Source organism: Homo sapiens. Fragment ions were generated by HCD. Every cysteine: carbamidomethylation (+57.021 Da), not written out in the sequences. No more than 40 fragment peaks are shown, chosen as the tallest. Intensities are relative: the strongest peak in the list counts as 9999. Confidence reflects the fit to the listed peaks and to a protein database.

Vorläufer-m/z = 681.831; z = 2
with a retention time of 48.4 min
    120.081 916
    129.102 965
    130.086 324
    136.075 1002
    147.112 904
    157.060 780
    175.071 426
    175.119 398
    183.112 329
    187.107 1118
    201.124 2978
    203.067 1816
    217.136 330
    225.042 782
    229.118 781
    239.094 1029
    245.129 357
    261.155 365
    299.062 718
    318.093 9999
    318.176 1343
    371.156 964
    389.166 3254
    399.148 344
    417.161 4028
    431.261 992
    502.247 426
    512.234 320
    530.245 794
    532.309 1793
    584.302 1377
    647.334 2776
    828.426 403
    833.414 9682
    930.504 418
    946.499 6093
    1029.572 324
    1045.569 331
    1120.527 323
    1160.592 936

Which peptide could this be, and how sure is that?
SDDVIWDTLGNK [near certain, 99%]

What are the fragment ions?
y1-H2O (129.102) | y1-NH3 (130.086) | y1 (147.112) | a2 (175.071) | b2 (203.067) | y2 (261.155) | b3 (318.093) | y3 (318.176) | a4 (389.166) | b4-H2O (399.148) | b4 (417.161) | y4 (431.261) | a5 (502.247) | b5-H2O (512.234) | b5 (530.245) | y5 (532.309) | y6 (647.334) | y7 (833.414) | y8 (946.499) | y9 (1045.569) | y10 (1160.592)

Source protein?
Protein MAK16 homolog (MAK16, Q9BXY0), residues 3 to 14.

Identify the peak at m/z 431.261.
m/z 431.261 = y4; the last 4 residues (LGNK), charge 1+.

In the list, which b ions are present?
b2, b3, b4 and b5.

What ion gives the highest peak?
What appears at m/z 318.093 is b3, namely the first 3 residues (SDD), charge 1+.